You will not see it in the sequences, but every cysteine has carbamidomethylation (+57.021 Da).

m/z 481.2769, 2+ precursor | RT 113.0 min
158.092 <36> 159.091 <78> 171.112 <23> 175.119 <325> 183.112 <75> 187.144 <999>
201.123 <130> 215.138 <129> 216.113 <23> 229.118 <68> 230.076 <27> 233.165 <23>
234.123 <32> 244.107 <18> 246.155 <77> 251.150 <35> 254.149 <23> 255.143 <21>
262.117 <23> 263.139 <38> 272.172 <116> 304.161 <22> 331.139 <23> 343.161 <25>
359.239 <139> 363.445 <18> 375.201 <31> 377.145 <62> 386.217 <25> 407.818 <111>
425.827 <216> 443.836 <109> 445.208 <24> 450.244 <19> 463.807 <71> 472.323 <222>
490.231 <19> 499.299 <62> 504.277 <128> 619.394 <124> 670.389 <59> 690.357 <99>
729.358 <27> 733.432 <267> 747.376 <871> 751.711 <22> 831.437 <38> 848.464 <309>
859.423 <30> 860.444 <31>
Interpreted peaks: 175.119 [y1 +R], 246.155 [y2 +A], 359.239 [y3 +I], 472.323 [y4 +L], 619.394 [y5 +F], 733.432 [y6 +N], 848.464 [y7 +D], 229.118 [b2 +ID], 343.161 [b3 +N], 490.231 [b4 +F], 158.092 [y1-NH3], 831.437 [y7-NH3], 201.123 [a2], 375.201 [int. NFL], 377.145 [int. DNF]
Sequences that fit: {"IDNFLIAR": "near certain, 99%"}
Chemical formula: C44H72N12O12; Precursor error: -0.0 ppm; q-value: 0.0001; Protein: Ribosomal large subunit pseudouridine synthase C (rluC, Q9HZM9); Precursor neutral mass: 960.539 Da; Residues whose order the peaks leave open: none

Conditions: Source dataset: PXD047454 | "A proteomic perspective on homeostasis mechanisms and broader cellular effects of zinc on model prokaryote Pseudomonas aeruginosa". Species of origin: Pseudomonas aeruginosa PAO1. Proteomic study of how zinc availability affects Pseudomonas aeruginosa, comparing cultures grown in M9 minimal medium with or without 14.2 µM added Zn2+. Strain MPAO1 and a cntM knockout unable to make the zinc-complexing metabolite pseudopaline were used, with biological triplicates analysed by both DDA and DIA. Sample details: material: cells; medium: M9 minimal medium; time: 16 h (mid-log phase). Proteins were digested with trypsin. Run on Q Exactive.